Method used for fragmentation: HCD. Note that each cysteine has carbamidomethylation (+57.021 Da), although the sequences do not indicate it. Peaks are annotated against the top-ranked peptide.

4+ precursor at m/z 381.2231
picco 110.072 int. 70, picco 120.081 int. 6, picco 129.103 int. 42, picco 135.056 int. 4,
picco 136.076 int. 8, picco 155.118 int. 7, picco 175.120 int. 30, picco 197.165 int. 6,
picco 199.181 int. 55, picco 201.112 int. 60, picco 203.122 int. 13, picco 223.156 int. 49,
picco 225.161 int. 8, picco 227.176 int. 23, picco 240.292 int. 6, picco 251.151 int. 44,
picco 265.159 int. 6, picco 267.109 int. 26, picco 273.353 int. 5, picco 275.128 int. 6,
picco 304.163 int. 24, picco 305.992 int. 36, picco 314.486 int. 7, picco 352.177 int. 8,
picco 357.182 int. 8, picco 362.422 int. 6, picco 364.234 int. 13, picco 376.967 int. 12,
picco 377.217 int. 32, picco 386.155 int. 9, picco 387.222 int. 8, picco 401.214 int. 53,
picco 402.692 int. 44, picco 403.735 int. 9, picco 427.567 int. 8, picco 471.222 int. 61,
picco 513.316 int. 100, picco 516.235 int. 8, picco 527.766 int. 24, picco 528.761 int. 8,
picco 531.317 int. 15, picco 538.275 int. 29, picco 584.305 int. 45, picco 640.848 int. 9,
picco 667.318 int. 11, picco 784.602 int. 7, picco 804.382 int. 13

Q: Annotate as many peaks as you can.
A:
* 110.072 = H immonium
* 175.120 = y1
* 199.181 = internal LI-CO
* 201.112 = y3 2+
* 223.156 = internal LH-CO
* 225.161 = b2-NH3
* 227.176 = internal LI
* 251.151 = internal LH
* 267.109 = internal HE
* 275.128 = internal HH
* 304.163 = y2
* 314.486 = y7 3+
* 352.177 = y8 3+
* 364.234 = internal LLH
* 376.967 = p-NH3 4+
* 401.214 = y3
* 402.692 = y6 2+
* 427.567 = y10 3+
* 471.222 = y7 2+
* 527.766 = y8 2+
* 538.275 = y4
* 584.305 = y9 2+
* 640.848 = y10 2+
* 667.318 = y5
* 804.382 = y6

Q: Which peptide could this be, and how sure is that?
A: KLILLHHEHPER (prob. 0.99)

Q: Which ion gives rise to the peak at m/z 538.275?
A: Ion: y4. m/z: 538.275. Corresponds to the last 4 residues (HPER), charge 1+.

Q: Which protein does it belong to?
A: AT-rich interactive domain-containing protein 1B (ARID1B, Q8NFD5), residues 2047 to 2058.